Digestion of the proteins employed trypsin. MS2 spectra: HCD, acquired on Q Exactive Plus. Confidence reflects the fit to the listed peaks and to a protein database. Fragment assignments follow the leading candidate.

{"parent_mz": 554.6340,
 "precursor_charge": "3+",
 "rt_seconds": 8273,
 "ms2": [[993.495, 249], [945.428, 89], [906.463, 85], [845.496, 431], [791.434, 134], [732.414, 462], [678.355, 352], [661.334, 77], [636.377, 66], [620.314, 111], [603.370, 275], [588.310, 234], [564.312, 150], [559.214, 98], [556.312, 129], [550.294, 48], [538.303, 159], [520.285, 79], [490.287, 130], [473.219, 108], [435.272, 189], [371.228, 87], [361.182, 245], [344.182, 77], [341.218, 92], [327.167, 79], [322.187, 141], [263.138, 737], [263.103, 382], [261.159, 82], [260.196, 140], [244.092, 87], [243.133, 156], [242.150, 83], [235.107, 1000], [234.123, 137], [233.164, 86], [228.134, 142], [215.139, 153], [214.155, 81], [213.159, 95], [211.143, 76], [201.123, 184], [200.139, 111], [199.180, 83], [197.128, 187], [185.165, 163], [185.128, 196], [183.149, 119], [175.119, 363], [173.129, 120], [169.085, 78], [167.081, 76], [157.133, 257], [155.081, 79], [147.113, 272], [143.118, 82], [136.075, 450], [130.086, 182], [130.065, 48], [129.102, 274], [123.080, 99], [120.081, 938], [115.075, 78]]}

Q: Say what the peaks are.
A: 175.119 y(1), 322.187 y(2), 435.272 y(3), 564.312 y(4), 678.355 y(5), 791.434 y(6), 906.463 y(7), 993.495 y(8), 661.334 y(11)(2+), 242.150 b(2), 341.218 b(3), 556.312 b(5), 588.310 y(10)-H2O(2+), 538.303 b(5)-H2O, 214.155 a(2), 120.081 imm F

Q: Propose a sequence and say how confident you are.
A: QIVQSISDLNEIFR
Confidence in the match: 0.99
Other possibilities: none

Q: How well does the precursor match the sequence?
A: A theoretical m/z of 554.6334 puts the error at +1.0 ppm.

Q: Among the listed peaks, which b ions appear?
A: b2, b3 and b5.

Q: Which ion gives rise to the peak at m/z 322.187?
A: m/z 322.187 is due to y(2), that is, the last 2 residues (FR), charge 1+.

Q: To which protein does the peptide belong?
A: Syntaxin-16 (Stx16, Q8BVI5), residues 243 to 256.